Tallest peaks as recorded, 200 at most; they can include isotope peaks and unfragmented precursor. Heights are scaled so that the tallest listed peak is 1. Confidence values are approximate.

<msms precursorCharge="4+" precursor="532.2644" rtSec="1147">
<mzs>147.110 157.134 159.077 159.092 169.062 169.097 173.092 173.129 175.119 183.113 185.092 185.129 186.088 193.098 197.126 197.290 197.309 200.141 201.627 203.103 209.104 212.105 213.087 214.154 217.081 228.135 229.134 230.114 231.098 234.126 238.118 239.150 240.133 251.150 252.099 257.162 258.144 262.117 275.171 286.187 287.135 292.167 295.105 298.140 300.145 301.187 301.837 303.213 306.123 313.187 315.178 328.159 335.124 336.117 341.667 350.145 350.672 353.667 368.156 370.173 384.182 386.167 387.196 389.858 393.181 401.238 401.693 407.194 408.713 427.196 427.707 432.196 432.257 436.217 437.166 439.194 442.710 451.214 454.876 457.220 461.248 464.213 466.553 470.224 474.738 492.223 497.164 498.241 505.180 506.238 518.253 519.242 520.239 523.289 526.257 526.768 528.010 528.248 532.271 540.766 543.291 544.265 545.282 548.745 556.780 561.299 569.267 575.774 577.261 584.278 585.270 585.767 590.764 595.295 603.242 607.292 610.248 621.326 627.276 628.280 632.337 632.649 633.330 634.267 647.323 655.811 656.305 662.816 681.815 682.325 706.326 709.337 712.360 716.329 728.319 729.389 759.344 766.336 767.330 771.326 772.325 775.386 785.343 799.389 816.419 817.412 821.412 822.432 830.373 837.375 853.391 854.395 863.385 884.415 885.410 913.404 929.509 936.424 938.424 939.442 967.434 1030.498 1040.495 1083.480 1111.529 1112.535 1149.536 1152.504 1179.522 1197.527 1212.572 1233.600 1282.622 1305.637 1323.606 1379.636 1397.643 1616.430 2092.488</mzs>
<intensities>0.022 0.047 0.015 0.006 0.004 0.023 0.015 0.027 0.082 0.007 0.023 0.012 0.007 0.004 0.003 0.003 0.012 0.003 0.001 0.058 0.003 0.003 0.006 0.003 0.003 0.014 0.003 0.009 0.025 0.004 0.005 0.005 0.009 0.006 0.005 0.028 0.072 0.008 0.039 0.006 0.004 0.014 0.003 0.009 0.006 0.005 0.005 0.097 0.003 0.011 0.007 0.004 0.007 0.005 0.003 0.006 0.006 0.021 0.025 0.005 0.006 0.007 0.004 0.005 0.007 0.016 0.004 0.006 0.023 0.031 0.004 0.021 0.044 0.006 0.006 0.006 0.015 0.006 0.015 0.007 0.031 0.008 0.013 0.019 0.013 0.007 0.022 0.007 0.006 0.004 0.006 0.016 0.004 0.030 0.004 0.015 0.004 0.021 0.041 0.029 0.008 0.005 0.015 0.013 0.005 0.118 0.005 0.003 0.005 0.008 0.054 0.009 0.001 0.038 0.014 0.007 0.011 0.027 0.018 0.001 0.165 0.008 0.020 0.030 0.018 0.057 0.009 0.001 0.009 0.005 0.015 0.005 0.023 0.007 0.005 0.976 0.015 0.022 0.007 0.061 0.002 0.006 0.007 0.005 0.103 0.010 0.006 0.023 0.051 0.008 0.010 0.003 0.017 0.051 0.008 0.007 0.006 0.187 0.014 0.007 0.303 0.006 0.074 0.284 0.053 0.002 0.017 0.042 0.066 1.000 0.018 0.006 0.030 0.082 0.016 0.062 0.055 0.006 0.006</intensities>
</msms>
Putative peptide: TEHARPEDFNISPAEEKR
How sure: 99%
Next best: -
Mass error: +4.5 ppm
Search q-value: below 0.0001
Source protein: Major facilitator superfamily (MFS) profile domain-containing protein (SMACR_03677, A0A8S8ZW77)
Location: 49-66
Taxon: Sordaria macrospora
Neutral mass: 2125.028 Da
Residues whose order the peaks leave open: T1-E2, P6-E7
Peak assignments: 1197.527 (b10) | 729.389 (y6) | 1083.480 (b9) | 936.424 (b8) | 632.337 (y5) | 561.299 (y4) | 816.419 (y7) | 303.213 (y2) | 1305.637 (y11) | 175.119 (y1) | 258.144 (int(EK)) | 1179.522 (b10-18) | 1379.636 (b12-18) | 203.103 (a2) | 655.811 (b11(2+)) | 1397.643 (b12) | 432.257 (y3) | 595.295 (b5) | 368.156 (b3) | 231.098 (b2) | 185.092 (int(SP)) | 169.097 (int(PA)) | 712.360 (y6-17) | 408.713 (y7(2+)) | 603.242 (int(PEDFN)) | 228.135 (int(NI)) | 466.553 (b12(3+)) | 474.738 (y16(4+)) | 240.133 (int(EK-18)) | 298.140 (int(PAE)) | 632.649 (y16(3+)) | 543.291 (y4-18) | 262.117 (int(FN)) | 716.329 (int(PEDFNI)) | 929.509 (y8) | 286.187 (y2-17) | 350.145 (b3-18) | 213.087 (b2-18) | 439.194 (b4) | 709.337 (y12-17(2+)) | 799.389 (y7-17) | 528.010 (p-17(4+)) | 209.104 (int(HA)) | 200.141 (int(NI-28))
Further peaks fit a co-eluting peptide: YKDGYTGQTAGVLHDEDQK (4+, m/z 532.00): 275.171 (y2) | 292.167 (b2) | 407.194 (b3) | 464.213 (b4) | 519.242 (y4) | 627.276 (b5) | 634.267 (y5) | 771.326 (y6) | 785.343 (b7) | 884.415 (y7) | 913.404 (b8) | 1040.495 (y9)

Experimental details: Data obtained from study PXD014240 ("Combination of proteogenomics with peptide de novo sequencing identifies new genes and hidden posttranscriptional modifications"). Origin (species): Sordaria macrospora. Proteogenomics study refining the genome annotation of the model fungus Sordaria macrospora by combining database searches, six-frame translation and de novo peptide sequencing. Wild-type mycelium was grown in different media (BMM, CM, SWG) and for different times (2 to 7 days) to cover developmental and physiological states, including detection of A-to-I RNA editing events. Experimental condition: strain: R19027 (wild type); genotype: wild type; genome: PRJNA391581; material: mycelium; time: 7 days; medium: BMM liquid medium; method: trypsin digestion, pH 8. The proteins underwent trypsin digestion.